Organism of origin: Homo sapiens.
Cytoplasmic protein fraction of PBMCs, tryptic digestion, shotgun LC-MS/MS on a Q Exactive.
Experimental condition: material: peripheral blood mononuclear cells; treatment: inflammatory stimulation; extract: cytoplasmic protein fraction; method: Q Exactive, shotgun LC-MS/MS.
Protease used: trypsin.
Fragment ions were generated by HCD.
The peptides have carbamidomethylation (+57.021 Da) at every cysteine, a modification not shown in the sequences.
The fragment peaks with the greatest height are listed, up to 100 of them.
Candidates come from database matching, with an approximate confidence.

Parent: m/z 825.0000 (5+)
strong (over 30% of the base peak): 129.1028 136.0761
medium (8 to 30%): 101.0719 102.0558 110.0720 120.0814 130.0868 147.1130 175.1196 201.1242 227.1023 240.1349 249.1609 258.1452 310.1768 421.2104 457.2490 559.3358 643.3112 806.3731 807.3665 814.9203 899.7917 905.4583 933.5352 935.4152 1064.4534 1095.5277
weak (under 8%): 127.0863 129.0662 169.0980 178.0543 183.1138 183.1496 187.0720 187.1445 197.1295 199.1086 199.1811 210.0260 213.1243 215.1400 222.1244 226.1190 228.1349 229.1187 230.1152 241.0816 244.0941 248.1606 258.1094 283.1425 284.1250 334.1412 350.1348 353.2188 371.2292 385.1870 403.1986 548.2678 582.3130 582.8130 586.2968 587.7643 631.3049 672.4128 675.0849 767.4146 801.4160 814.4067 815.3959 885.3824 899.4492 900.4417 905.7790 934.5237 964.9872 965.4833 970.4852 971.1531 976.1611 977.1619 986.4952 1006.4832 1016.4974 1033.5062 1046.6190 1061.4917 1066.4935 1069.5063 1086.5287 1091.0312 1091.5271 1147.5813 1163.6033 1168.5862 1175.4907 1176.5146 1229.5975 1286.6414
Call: EKYIDQEELN(deam)KTKPIWTRNPDDITQEEYGEFYK
Reliability: 0.25
Next best: EKYIDQEELNKTKPIWTRNPDDITQEEYGEFYK as its M+1 isotope [0.20]; EKYIDQEELNKTKPIWTRN(deam)PDDITQEEYGEFYK [0.20]; EKYIDQ(deam)EELNKTKPIWTRNPDDITQEEYGEFYK [0.15]; another sequence or form [0.20]
Interpreted peaks under the best match: {"imm. Q": 101.07, "a1": 102.06, "imm. F": 120.08, "y1-H2O": 129.10, "y1-NH3": 130.09, "imm. Y": 136.08, "y1": 147.11, "b2-H2O": 240.13, "b2": 258.15, "y2": 310.18, "internal-GEF": 334.14, "internal-EYG": 350.13, "b3-H2O": 403.20, "b3": 421.21, "y3": 457.25, "y4": 586.30, "y9-H2O(2+)": 587.76, "b5-H2O": 631.30, "y5": 643.31, "y6": 806.37, "b22(3+)": 905.78, "y7": 935.42, "b24(3+)": 977.16, "y8": 1064.45, "y9-NH3": 1175.49}